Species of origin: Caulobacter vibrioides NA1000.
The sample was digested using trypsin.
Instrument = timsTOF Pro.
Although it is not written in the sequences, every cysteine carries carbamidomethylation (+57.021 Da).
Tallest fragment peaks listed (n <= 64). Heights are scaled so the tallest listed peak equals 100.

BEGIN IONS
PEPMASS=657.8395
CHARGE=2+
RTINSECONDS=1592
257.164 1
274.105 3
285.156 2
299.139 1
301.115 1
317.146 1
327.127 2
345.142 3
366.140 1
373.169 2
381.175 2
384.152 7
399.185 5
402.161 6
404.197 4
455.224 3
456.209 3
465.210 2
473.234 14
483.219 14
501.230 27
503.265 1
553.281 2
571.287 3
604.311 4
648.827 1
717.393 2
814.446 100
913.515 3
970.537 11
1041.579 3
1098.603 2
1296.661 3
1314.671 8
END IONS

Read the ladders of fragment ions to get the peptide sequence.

Precursor m/z 657.8395 at 2+ works out to 1313.664 Da neutral mass.

y ions read from the C-terminal end; the starting point is water plus a proton (19.018):
y 404.197: +385.179 = an unresolved gap
y 503.265: +99.068 = V
y 604.311: +101.046 = T
y 717.393: +113.082 = L/I
y 814.446: +97.053 = P
y 913.515: +99.069 = V
y 970.537: +57.022 = G
y 1041.579: +71.042 = A
y 1098.603: +57.024 = G
Difference between MH+ and the last y ion: 216.07 = possibly D + T, or E + S

b series (read from the N-terminus; start 1.007, a proton):
b 274.105: +273.098 = possibly C(+57.02) + L/I, or S + W
b 345.142: +71.037 = A
b 402.161: +57.019 = G
b 501.230: +99.069 = V

That gives (216.07 Da)GAGVPLTV(385.179 Da); these steps do not settle the rest. L is written for L/I.

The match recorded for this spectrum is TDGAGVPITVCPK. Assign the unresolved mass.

TD weighs 216.075, for the gap of 216.07.
C(cam)PK weighs 385.178, for the gap of 385.179.
The peptide's calculated mass is 1313.665 Da.

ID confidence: very high
Peak labels:
814.446  y(7)
501.230  b(6)
483.219  b(6)-H2O
473.234  a(6)
970.537  y(9)
1314.671  p
384.152  b(5)-H2O
402.161  b(5)
604.311  y(5)
404.197  y(3)
274.105  b(3)
345.142  b(4)
913.515  y(8)
571.287  internal PITVC
1041.579  y(10)
717.393  y(6)
285.156  internal GAGV
1098.603  y(11)
327.127  b(4)-H2O
503.265  y(4)
648.827  p-H2O++
301.115  internal DGAG
317.146  a(4)